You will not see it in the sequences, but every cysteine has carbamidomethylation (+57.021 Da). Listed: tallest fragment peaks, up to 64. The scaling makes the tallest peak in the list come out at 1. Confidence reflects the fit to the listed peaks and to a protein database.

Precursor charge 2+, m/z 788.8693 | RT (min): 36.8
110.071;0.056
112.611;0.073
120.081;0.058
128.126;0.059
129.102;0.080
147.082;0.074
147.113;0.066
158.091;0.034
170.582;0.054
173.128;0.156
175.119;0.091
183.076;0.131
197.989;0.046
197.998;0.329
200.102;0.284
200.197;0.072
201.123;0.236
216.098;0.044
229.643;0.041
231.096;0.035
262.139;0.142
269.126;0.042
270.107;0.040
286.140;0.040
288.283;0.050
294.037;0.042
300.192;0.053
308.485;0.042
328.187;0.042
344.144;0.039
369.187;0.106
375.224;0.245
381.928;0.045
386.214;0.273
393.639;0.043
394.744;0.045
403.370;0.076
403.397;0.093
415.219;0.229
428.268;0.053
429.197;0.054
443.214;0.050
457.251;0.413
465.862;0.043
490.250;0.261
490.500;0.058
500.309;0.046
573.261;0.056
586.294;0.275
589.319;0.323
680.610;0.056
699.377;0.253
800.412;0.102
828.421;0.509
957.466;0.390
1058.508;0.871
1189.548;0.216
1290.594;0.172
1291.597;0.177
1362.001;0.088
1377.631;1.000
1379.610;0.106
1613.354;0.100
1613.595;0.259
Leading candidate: AQSTMTEEIEAPNR
How sure: 0.99
Elemental formula: C63H105N19O26S
Theoretical neutral mass: 1575.7199 Da
Precursor mass error: +2.6 ppm
Organism: Schistosoma mansoni
Peak annotations: y1-NH3 = 158.091 | y1 = 175.119 | b2-NH3 = 183.076 | b2 = 200.102 | internal QS = 216.098 | internal TE = 231.096 | b3-H2O = 269.126 | b3-NH3 = 270.107 | y3-NH3 = 369.187 | y3 = 386.214 | internal EIEA = 443.214 | y4 = 457.251 | y5 = 586.294 | y6 = 699.377 | y7 = 828.421 | y8 = 957.466 | y9 = 1058.508 | y10 = 1189.548 | y11 = 1290.594 | y11 isotope = 1291.597 | y12 = 1377.631

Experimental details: Sample species: Schistosoma mansoni. Sample conditions: material: esophageal fragment of adult worm; time: adult, 45 days after mouse infection. For digestion, trypsin was used. Run on Q Exactive HF.